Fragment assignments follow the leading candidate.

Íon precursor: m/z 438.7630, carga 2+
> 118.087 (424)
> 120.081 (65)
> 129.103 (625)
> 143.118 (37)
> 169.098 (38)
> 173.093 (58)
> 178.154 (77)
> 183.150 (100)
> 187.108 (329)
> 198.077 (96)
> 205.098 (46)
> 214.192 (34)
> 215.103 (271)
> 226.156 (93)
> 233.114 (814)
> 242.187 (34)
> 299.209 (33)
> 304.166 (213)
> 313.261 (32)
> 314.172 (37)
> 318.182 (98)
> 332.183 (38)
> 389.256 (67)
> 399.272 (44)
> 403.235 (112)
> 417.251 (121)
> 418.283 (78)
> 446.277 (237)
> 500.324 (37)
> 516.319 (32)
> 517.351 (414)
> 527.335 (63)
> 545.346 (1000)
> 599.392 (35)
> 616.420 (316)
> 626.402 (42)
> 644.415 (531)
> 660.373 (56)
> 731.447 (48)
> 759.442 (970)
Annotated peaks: 118.087 = y1, 233.114 = y2, 332.183 = y3, 242.187 = b2, 299.209 = b3, 446.277 = b4, 545.346 = b5, 644.415 = b6, 759.442 = b7, 215.103 = y2-H2O, 314.172 = y3-H2O, 527.335 = b5-H2O, 626.402 = b6-H2O, 214.192 = a2, 418.283 = a4, 517.351 = a5, 616.420 = a6, 731.447 = a7, 205.098 = int. GF, 304.166 = int. GFV, 318.182 = int. LGF, 403.235 = int. GFVV, 417.251 = int. LGFV, 120.081 = imm. F
Peptide candidates:
1. KLGFVVDV	almost certain, 99%
PTMs: none
Molecular formula: C42H69N9O11
Calculated mass: 875.5117 Da
Precursor error: -0.2 ppm
Share of listed intensity explained: 77%
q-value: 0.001
From protein: 3'-5' exoribonuclease HELZ2 (HELZ2, Q9BYK8)
Residues: 1987-1994
Protein's organism: Homo sapiens
Order not fixed by the main ion series: K1-L2

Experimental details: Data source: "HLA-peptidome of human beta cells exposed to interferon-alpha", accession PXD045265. Source species: Homo sapiens. HLA-I immunoprecipitation with W6/32 antibody, peptides eluted in 10% acetic acid, fractionated by RP-HPLC (odd/even pools), analysed on Ultimate 3000 RSLCnano with Fusion Lumos, C18 column, DDA, label-free. Sample details: strain: ECN90 beta-cell line; material: pancreatic beta cells; treatment: interferon-alpha; fraction: odd HPLC fractions pool. Note that the peptides were measured with no protease digestion.